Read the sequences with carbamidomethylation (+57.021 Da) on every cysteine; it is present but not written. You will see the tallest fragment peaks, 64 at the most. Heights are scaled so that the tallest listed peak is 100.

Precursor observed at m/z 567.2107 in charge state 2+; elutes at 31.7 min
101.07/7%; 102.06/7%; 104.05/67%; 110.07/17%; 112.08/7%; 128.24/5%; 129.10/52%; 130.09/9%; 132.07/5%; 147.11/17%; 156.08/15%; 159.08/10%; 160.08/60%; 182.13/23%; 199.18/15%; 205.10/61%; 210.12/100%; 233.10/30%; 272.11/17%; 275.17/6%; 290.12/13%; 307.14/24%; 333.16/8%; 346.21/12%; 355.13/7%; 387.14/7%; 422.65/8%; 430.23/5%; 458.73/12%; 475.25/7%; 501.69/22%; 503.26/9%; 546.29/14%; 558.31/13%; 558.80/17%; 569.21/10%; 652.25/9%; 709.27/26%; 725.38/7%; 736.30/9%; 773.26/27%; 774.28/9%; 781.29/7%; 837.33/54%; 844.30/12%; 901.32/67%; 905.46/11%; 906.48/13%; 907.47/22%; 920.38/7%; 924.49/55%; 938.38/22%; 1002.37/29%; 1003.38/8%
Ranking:
- MTGAGM(ox)M(ox)DCK, confident
PTMs: oxidation on M6 and oxidation on M7; Calculated monoisotopic mass: 1132.4021 Da; Precursor mass error: +4.2 ppm; Intensity explained: 53%; Bond coverage: 7 of 9; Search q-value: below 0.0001; Measured neutral mass: 1132.407 Da
Fragment matches:
101.07/7% <?>; 102.06/7% <?>; 104.05/67% <imm. M>; 110.07/17% <?>; 112.08/7% <?>; 128.24/5% <?>; 129.10/52% <y1-H2O>; 130.09/9% <y1-NH3>; 132.07/5% <?>; 147.11/17% <y1>; 156.08/15% <?>; 159.08/10% <?>; 160.08/60% <?>; 182.13/23% <?>; 199.18/15% <?>; 205.10/61% <a2>; 210.12/100% <?>; 233.10/30% <b2>; 272.11/17% <b3-H2O>; 275.17/6% <?>; 290.12/13% <b3>; 307.14/24% <y2>; 333.16/8% <?>; 346.21/12% <?>; 355.13/7% <y6-CH4SO++>; 387.14/7% <y6++>; 422.65/8% <y7++>; 430.23/5% <?>; 458.73/12% <?>; 475.25/7% <?>; 501.69/22% <y9++>; 503.26/9% <?>; 546.29/14% <?>; 558.31/13% <?>; 558.80/17% <?>; 569.21/10% <y4>; 652.25/9% <y5-CH4SO>; 709.27/26% <y6-CH4SO>; 725.38/7% <?>; 736.30/9% <?>; 773.26/27% <y6>; 774.28/9% <?>; 781.29/7% <?>; 837.33/54% <y8-CH4SO>; 844.30/12% <y7>; 901.32/67% <y8>; 905.46/11% <?>; 906.48/13% <?>; 907.47/22% <?>; 920.38/7% <?>; 924.49/55% <?>; 938.38/22% <y9-CH4SO>; 1002.37/29% <y9>; 1003.38/8% <?>

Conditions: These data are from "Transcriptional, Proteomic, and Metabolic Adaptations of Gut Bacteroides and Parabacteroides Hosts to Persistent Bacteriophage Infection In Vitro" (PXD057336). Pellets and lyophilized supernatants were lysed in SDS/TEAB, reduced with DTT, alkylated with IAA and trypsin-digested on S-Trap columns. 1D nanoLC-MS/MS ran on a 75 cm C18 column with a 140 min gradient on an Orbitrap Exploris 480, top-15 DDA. The digest was prepared with trypsin. Run on Orbitrap Exploris 480, fragmented with HCD.